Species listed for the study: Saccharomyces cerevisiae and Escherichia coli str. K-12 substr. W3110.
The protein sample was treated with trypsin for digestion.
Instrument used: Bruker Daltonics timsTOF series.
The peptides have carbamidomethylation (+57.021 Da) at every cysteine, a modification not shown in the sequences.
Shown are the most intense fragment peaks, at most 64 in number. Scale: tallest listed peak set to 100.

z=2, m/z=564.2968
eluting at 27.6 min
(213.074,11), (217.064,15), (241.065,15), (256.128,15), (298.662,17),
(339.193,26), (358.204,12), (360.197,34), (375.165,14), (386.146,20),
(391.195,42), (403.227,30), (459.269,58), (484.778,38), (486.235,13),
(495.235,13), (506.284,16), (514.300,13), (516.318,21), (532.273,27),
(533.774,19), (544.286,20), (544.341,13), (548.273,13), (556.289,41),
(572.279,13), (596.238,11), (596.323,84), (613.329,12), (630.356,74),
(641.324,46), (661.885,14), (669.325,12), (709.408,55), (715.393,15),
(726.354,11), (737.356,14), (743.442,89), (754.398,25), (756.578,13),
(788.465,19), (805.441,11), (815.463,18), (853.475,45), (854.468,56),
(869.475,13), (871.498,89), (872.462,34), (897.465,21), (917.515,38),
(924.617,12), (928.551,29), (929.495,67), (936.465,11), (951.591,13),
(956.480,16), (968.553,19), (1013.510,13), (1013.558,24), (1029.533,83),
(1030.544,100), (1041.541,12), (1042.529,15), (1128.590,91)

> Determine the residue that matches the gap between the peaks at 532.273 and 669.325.
Observed difference: 137.052. Matching residue: histidine (H). Residue mass: 137.059.

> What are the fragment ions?
1030.544 y10
596.323 y6
929.495 y9
459.269 y5
709.408 y7
360.197 y4
872.462 y8
532.273 b5
298.662 y6++
256.128 b3
1013.510 y10-NH3
669.325 b6

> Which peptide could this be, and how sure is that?
PTGYLHVGGAR
Match confidence: 99%

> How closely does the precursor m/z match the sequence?
m/z (calc) = 564.3014; error = -8.2 ppm.

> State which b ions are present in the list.
b3, b5 and b6.